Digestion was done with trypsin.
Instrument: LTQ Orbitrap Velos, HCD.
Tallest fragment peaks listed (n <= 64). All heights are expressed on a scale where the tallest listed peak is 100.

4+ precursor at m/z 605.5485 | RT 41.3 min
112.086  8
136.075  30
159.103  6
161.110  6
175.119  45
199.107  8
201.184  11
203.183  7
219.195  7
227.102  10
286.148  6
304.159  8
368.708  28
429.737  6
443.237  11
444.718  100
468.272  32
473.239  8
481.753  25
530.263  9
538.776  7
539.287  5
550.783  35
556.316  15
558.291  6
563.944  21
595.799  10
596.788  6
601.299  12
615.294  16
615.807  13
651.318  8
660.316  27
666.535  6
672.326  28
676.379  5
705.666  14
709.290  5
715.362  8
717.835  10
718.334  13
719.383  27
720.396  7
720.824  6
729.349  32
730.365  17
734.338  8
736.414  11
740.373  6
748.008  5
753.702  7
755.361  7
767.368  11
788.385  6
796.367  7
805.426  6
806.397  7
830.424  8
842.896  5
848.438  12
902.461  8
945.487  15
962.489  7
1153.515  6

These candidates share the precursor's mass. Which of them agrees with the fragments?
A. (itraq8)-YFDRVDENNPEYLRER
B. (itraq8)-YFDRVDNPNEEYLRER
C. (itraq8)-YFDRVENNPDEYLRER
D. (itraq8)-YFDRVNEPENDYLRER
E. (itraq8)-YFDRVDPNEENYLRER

A fits best.

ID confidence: 0.90
Fragment ions: 175.119 is y1, 304.159 is y2, 736.414 is y5, 368.708 is y5++, 962.489 is y7, 481.753 is y7++, 538.776 is y8++, 595.799 is y9++, 660.316 is y10++, 717.835 is y11++, 767.368 is y12++, 563.944 is y13+++, 651.318 is y15+++, 468.272 is b1, 730.365 is b3, 550.783 is b6++, 615.294 is b7++, 672.326 is b8++, 729.349 is b9++, 286.148 is y2-H2O, 443.237 is y3-NH3, 556.316 is y4-NH3, 719.383 is y5-NH3, 945.487 is y7-NH3, 473.239 is y7-NH3++, 530.263 is y8-NH3++, 720.824 is b9-NH3++, 601.299 is prec-NH3++++, 199.107 is int PE-CO, 227.102 is int PE, 788.385 is int PEYLRE, 112.086 is immonium R-NH3, 136.075 is immonium Y, 718.334 is y11++ isotope, 720.396 is y5-NH3 isotope